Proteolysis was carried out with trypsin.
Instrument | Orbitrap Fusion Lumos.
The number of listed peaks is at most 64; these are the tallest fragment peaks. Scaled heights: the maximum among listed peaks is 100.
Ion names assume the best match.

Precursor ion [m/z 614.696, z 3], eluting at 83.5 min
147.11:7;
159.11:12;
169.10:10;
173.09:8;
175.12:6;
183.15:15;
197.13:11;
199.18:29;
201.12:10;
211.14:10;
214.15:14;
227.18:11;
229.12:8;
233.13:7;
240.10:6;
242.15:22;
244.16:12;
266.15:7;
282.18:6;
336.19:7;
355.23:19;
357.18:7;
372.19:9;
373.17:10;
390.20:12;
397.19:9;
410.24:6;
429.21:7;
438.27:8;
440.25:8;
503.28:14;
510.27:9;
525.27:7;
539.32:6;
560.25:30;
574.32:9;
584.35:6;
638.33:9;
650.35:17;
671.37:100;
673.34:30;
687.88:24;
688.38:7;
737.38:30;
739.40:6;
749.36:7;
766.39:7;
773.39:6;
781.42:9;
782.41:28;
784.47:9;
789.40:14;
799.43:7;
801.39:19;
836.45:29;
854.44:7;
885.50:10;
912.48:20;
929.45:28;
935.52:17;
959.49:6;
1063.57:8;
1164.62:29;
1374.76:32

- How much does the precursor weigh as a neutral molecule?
  (m/z − 1.00728) × 3 = 1841.066 Da.

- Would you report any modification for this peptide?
  No, there is none to report.

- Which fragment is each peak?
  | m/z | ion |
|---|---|
| 147.11 | y1 |
| 438.27 | y3 |
| 650.35 | y5 |
| 737.38 | y6 |
| 836.45 | y7 |
| 935.52 | y8 |
| 1063.57 | y9 |
| 1164.62 | y10 |
| 1374.76 | y12 |
| 687.88 | y12²⁺ |
| 227.18 | b2 |
| 355.23 | b3 |
| 199.18 | a2 |
| 440.25 | internal PITQ |
| 539.32 | internal PITQV |

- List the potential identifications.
  LLQIPITQVVSPDYKK
Estimated probability: 0.99
Another precursor seems to contribute: YPPAMLQQLQPAIQDK, charge 3, m/z 614.33; its peaks: y3 390.20, b4 429.21, y4 503.28, b5 560.25, y5 574.32, y6 671.37, b6 673.34, y7 799.43, b7 801.39, b8 929.45